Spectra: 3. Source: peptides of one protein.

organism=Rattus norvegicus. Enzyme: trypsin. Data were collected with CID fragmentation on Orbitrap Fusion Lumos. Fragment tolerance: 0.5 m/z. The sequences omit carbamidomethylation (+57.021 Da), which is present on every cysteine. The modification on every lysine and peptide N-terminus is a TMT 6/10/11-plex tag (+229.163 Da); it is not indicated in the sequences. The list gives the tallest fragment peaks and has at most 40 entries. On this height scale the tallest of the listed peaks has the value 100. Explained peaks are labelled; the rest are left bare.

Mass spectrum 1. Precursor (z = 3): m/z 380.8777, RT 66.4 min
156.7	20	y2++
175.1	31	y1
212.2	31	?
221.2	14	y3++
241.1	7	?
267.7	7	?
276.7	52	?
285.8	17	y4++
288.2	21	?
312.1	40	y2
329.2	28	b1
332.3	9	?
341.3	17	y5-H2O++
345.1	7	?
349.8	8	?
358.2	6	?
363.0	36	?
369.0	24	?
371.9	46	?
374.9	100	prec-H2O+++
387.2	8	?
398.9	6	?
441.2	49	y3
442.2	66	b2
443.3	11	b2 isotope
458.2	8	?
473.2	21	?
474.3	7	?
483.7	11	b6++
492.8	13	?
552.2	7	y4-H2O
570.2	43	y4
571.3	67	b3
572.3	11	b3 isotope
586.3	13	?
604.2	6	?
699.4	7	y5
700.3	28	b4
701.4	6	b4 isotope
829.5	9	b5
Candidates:
1) VLEEEHR (confidence 99%)

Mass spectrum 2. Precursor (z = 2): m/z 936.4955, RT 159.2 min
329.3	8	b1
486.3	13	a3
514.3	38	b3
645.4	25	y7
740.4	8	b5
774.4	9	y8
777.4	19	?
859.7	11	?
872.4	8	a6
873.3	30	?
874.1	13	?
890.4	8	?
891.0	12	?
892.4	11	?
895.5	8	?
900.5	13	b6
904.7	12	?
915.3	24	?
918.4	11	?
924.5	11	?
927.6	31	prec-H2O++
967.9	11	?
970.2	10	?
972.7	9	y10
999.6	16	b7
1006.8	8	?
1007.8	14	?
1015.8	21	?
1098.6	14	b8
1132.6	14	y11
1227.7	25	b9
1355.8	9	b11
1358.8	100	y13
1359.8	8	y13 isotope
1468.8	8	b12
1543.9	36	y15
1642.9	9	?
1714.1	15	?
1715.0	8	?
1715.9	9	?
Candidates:
1) VGQPECVVEGALSAAR (confidence 99%)

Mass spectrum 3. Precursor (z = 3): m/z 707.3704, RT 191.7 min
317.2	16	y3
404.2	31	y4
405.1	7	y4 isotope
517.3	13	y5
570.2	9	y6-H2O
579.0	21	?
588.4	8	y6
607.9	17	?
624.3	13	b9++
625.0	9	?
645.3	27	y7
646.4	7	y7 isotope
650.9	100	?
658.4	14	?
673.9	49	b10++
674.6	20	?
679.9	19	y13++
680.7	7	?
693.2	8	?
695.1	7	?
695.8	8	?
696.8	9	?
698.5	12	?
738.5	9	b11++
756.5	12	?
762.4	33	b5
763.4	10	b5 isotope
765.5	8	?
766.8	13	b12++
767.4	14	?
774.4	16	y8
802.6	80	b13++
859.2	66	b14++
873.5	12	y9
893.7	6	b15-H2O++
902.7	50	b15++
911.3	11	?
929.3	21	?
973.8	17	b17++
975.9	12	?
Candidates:
1) TFVGQPECVVEGALSAAR (confidence 99%)

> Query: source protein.
Formimidoyltransferase-cyclodeaminase (Ftcd, O88618).

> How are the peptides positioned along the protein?
TFVGQPECVVEGALSAAR (50-67), VGQPECVVEGALSAAR (52-67), VLEEEHR (293-299).

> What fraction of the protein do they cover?
Of the 541 residues in the protein, the peptides cover 25, or 5%.